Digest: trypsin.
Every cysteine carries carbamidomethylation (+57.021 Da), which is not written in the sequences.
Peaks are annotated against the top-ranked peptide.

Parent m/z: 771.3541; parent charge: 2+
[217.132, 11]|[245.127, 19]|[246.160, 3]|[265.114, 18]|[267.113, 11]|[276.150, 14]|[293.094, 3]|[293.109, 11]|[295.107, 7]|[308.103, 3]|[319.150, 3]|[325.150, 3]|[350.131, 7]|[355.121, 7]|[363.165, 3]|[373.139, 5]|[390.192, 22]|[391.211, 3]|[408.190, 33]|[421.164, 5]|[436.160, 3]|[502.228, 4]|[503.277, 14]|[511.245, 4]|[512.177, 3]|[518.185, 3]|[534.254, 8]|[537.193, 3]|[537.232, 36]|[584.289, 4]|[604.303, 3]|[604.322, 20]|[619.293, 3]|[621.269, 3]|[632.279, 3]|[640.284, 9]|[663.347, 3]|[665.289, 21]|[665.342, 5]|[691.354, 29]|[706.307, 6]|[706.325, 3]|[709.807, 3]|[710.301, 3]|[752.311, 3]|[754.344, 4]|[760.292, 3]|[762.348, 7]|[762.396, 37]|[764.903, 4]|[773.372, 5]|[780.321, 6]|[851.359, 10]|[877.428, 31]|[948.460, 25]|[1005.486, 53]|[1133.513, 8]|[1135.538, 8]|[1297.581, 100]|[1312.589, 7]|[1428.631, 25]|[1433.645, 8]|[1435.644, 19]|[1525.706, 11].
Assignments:
276.150: y2 +EK
390.192: y3 +N
503.277: y4 +L
604.322: y5 +T
691.354: y6 +S
762.396: y7 +A
877.428: y8 +D
948.460: y9 +A
1005.486: y10 +G
1297.581: y12 +YE
1428.631: y13 +M
245.127: b2 +IM
408.190: b3 +Y
537.232: b4 +E
665.289: b6 +GA
780.321: b7 +D
851.359: b8 +A
640.284: y12-H2O²⁺
706.307: y13-NH3²⁺
217.132: a2
762.348: precursor-H2O²⁺
265.114: internal YE-CO
267.113: internal MY-CO
293.109: internal YE
295.107: internal MY
350.131: internal YEG
Sequence: IMYEGADASTLNEK (prob. 99%)
Elemental formula: C65H104N16O25S
Calculated monoisotopic mass: 1540.7079 Da
Matched intensity: 76%